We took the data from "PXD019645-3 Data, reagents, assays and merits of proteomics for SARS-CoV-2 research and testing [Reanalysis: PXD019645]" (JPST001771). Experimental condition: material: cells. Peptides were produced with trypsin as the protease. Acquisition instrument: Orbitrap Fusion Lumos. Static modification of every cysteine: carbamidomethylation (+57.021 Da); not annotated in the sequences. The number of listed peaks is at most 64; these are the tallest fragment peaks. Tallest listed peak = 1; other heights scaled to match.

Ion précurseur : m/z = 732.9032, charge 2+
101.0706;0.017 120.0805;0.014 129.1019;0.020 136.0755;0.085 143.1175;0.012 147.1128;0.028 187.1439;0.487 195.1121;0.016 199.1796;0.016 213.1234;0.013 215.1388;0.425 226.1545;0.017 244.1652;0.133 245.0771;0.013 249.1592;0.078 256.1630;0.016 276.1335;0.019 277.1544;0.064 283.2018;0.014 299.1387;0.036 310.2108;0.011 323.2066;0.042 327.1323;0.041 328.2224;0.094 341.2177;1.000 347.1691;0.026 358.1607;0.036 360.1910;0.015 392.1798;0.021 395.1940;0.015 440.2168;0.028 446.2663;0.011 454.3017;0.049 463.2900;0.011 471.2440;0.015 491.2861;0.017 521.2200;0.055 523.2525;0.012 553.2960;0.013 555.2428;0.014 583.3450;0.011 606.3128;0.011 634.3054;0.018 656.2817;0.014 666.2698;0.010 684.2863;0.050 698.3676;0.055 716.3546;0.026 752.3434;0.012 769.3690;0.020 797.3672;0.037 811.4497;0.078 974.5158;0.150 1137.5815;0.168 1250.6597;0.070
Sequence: TLIYYLDEIPPK - 0.99
Molecular formula: C71H109N13O20
Calculated mass: 1463.7912 Da
Intensity explained: 89%
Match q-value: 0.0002
Precursor neutral mass: 1463.792 Da
Ions assigned: [(147.11, "y1 +K"), (244.17, "y2 +P"), (341.22, "y3 +P"), (454.30, "y4 +I"), (583.35, "y5 +E"), (698.37, "y6 +D"), (811.45, "y7 +L"), (974.52, "y8 +Y"), (1137.58, "y9 +Y"), (1250.66, "y10 +I"), (215.14, "b2 +TL"), (328.22, "b3 +I"), (491.29, "b4 +Y"), (129.10, "y1-H2O"), (226.15, "y2-H2O"), (323.21, "y3-H2O"), (310.21, "b3-H2O"), (187.14, "a2"), (463.29, "a4"), (195.11, "int(PP)"), (245.08, "int(DE)"), (249.16, "int(IY-CO)"), (277.15, "int(IY)"), (299.14, "int(YY-CO)"), (327.13, "int(YY)"), (358.16, "int(LDE)"), (392.18, "int(YLD)"), (440.22, "int(IYY)"), (471.24, "int(LDEI)"), (521.22, "int(YLDE)"), (555.24, "int(YYLD)"), (136.08, "imm. Y")]